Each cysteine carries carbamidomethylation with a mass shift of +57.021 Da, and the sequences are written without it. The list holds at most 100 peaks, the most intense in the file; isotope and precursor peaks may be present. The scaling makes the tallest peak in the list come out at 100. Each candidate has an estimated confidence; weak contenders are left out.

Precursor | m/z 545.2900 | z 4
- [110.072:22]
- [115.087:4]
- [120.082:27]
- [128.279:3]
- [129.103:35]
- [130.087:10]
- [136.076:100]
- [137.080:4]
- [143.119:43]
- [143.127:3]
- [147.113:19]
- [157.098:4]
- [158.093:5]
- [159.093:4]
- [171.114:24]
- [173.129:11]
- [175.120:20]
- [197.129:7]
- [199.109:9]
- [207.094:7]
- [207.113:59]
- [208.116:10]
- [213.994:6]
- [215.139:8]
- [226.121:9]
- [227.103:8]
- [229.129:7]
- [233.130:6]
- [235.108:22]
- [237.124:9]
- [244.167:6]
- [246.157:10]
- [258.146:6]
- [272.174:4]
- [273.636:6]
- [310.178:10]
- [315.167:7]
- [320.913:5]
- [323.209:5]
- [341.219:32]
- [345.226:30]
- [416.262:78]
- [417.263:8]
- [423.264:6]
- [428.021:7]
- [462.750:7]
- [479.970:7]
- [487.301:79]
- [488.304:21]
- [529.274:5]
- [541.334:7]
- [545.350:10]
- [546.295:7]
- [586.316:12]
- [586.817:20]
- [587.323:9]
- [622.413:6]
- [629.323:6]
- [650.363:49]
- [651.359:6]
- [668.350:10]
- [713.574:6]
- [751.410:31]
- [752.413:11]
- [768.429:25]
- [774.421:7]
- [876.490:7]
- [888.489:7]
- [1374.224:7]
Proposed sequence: AVSPQSTKPMAESITYAAVAR
Confidence in the match: very likely, 90%
Precursor error: +7.3 ppm | Bonds covered: 9 of 20 | From protein: Leukocyte-associated immunoglobulin-like receptor 1 (LAIR1, Q6GTX8) | Protein positions: 266-286 | Species: Homo sapiens | Observed mass: 2177.131 Da
Identified fragments:
136.076: immonium Y
137.080: immonium Y isotope
143.119: a2
158.093: y1-NH3
171.114: b2
175.120: y1
197.129: int IT-H2O
207.113: int YA-CO
208.116: int YA-CO isotope
215.139: int IT
226.121: int PQ
229.129: y2-NH3
235.108: int YA
246.157: y2
258.146: b3
345.226: y3
416.262: y4
417.263: y4 isotope
487.301: y5
488.304: y5 isotope
650.363: y6
751.410: y7
752.413: y7 isotope

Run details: The biological source of the sample is Homo sapiens. The digesting enzyme was trypsin. Fragmentation was carried out by HCD.